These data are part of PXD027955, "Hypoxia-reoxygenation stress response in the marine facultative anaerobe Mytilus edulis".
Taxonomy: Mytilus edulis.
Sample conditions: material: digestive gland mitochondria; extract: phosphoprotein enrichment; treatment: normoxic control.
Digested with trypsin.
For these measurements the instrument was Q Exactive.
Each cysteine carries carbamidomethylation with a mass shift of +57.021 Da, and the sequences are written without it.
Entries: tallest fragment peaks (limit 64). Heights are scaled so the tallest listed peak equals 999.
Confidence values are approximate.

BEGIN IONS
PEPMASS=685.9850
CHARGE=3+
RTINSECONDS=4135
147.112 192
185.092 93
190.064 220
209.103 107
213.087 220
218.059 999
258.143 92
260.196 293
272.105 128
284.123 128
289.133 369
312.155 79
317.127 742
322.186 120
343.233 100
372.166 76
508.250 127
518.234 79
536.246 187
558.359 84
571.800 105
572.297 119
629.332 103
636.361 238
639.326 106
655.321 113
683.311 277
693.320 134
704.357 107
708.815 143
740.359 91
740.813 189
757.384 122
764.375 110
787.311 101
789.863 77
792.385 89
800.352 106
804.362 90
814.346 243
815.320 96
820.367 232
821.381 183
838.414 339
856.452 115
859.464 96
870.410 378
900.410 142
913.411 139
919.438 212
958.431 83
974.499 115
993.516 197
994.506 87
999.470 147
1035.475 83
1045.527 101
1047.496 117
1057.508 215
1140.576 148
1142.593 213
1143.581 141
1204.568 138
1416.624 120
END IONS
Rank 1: CGVPDVSHFHVQGNM[Oxidation]DIK
Estimated confidence: very strong, 99%
Elemental formula: C87H134N26O28S2; Monoisotopic mass: 2054.9302 Da; Intensity explained: 51%; Bond coverage: 9 of 17; Order not fixed by the main ion series: C1-G2, P4-D5, V6-H8, H10-V11, G13-D16
Interpreted peaks: 147.112 (y1), 260.196 (y2), 693.320 (y6), 821.381 (y7), 1057.508 (y9), 1204.568 (y10), 764.375 (y13 2+), 870.410 (y15 2+), 218.059 (b2), 317.127 (b3), 757.384 (y7-CH4SO), 804.362 (y7-NH3), 856.452 (y8-CH4SO), 993.516 (y9-CH4SO), 1140.576 (y10-CH4SO), 838.414 (y15-CH4SO 2+), 190.064 (a2), 289.133 (a3), 312.155 (internal VPD), 372.166 (internal SHF), 536.246 (internal PDVSH), 683.311 (internal PDVSHF)
Probably co-isolated: AHLM[Oxidation]SEEVPADWDSKPVK [z=3] - 209.103 (b2), 322.186 (b3), 343.233 (y3), 558.359 (y5), 859.464 (y7), 913.411 (b8), 974.499 (y8), 1045.527 (y9)